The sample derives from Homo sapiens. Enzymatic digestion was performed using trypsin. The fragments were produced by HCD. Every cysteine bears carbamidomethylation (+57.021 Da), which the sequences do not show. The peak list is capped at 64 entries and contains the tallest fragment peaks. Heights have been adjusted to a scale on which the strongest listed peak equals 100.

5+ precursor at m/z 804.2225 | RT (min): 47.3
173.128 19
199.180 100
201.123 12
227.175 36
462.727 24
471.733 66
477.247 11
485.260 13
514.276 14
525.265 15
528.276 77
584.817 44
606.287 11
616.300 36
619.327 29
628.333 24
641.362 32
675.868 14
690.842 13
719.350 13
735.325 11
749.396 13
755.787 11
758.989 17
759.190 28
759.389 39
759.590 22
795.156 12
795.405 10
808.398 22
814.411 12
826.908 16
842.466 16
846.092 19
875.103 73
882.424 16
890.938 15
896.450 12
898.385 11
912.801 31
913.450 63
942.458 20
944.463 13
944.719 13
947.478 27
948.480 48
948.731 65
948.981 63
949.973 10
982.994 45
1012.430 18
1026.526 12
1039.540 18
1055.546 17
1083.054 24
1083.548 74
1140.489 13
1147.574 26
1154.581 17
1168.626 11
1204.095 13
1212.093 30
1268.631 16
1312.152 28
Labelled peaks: y4 at 477.247, y5 at 606.287, y6 at 735.325, y7 at 898.385, y8 at 1012.430, y9 at 1140.489, y13(2+) at 826.908, y14(2+) at 890.938, y15(2+) at 947.478, y16(2+) at 982.994, y17(2+) at 1039.540, y18(2+) at 1083.054, y19(2+) at 1147.574, y20(2+) at 1212.093, y20(3+) at 808.398, y21(2+) at 1268.631, y21(3+) at 846.092, y22(2+) at 1312.152, y22(3+) at 875.103, y23(3+) at 912.801, y32(5+) at 758.989, b2 at 227.175, b7 at 842.466, b10 at 1168.626, b10(2+) at 584.817, b11(2+) at 641.362, y2-17 at 201.123, y14-17(2+) at 882.424, a2 at 199.180, internal-PLHH at 485.260, internal-PLHHM at 616.300, y32(5+)+i at 759.190, y32(5+)+2i at 759.389, y32(5+)+3i at 759.590
Possible sequences:
* LLPLHHMPTQLLSIEESLALQKQQKQNYEEMQAK, probability 99%
Modified residues: none; Elemental formula: C177H290N48O54S2; Calculated mass: 4016.0863 Da; Mass error: -2.5 ppm; Share of listed intensity explained: 52%; Observed mass: 4016.076 Da; Residues whose order the peaks leave open: P3-M7, P8-Q10, K22-K25, M31-K34